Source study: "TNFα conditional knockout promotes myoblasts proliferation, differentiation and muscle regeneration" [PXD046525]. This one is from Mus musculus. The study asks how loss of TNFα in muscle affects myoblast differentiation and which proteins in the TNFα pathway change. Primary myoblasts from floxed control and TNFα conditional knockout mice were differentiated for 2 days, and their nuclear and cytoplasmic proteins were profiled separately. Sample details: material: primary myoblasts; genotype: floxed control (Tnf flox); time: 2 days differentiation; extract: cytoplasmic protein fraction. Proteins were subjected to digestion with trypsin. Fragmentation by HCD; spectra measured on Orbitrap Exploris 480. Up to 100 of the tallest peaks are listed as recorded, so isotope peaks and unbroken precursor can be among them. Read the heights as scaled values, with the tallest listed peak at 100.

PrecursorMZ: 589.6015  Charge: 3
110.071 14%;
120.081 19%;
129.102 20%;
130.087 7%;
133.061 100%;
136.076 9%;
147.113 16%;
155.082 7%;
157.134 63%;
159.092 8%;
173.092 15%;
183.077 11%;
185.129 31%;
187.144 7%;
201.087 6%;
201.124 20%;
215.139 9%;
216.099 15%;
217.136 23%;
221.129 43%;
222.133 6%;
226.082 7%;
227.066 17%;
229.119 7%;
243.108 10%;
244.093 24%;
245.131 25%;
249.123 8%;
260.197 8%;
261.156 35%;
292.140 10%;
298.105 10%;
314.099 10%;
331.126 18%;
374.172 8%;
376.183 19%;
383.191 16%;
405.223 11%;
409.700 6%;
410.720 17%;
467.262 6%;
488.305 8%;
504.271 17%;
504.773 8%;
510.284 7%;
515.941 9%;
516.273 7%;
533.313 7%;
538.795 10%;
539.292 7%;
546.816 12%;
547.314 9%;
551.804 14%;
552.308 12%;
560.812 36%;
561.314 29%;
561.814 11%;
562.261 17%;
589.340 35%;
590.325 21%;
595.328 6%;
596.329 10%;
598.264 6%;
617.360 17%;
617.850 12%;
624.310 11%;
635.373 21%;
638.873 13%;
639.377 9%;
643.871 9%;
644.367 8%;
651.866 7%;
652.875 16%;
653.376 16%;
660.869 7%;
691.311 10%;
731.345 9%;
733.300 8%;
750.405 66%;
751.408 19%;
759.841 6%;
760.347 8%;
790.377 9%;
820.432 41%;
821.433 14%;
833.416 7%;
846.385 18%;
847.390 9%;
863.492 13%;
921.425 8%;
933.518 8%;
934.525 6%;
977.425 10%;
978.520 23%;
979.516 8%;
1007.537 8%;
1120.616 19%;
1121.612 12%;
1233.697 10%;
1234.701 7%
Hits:
* TFTDHMLMVEWN[Deamidated]NK (0.95)
Formula: C78H115N19O24S2 | Monoisotopic mass: 1765.7804 Da | Mass error: +1.3 ppm | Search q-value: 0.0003 | Residues the ladder does not order: T1-F2, T3-M6
Fragment assignments: 147.113 (y1), 261.156 (y2), 376.183 (y3), 562.261 (y4), 691.311 (y5), 790.377 (y6), 921.425 (y7), 759.841 (y12^2+), 249.123 (b2), 733.300 (b6), 846.385 (b7), 977.425 (b8), 129.102 (y1-H2O), 130.087 (y1-NH3), 221.129 (a2), 110.071 (immonium H), 120.081 (immonium F), 159.092 (immonium W), 222.133 (a2 iso1), 760.347 (y12^2+ iso1), 847.390 (b7 iso1)